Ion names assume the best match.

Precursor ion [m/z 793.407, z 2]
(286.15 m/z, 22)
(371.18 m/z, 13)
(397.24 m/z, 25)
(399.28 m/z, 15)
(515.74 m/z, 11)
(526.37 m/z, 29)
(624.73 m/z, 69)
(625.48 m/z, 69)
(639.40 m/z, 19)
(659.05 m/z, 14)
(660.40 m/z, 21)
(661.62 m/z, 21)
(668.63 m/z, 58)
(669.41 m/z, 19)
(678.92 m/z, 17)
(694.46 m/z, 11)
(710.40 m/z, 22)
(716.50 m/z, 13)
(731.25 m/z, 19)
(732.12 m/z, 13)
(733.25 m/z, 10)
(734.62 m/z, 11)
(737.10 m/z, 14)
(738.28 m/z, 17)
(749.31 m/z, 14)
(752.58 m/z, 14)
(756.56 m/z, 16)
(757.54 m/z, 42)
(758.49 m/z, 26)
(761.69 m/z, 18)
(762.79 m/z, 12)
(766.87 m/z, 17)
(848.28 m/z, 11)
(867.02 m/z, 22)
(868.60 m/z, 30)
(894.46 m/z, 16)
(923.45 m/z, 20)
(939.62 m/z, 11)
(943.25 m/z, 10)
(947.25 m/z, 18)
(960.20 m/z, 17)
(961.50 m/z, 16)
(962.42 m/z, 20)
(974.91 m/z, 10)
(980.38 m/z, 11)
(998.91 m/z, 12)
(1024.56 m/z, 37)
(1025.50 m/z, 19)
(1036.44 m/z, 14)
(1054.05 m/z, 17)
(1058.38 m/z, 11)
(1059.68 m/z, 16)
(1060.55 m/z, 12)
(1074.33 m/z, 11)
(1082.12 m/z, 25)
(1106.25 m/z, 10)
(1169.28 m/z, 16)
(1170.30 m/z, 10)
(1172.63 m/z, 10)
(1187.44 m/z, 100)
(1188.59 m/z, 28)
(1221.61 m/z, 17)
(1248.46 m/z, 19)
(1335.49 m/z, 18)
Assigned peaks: 397.24 y(3) +SYK, 526.37 y(4) +E, 639.40 y(5) +L, 738.28 y(6) +V, 923.45 y(8) +NA, 1024.56 y(9) +T, 1187.44 y(10) +Y, 286.15 b(3) +DLG, 399.28 b(4) +I, 1172.63 b(11)-NH3, 371.18 a(4), 1025.50 y(9) iso1, 1188.59 y(10) iso1
Putative peptide: DLGIYTNAVLESYK [0.99]
Elemental formula: C72H112N16O24 | Share of listed intensity explained: 27% | Cleavages seen: 8 of 13 | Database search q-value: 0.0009 | Organism: Saccharomyces cerevisiae | Precursor neutral mass: 1584.799 Da | Order not fixed by the main ion series: D1-G3, N7-A8, S12-K14

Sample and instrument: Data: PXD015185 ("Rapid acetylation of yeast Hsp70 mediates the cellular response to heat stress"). The sample comes from Saccharomyces cerevisiae. For digestion, trypsin was used. Fragment masses are of low resolution, good to about 0.5 m/z.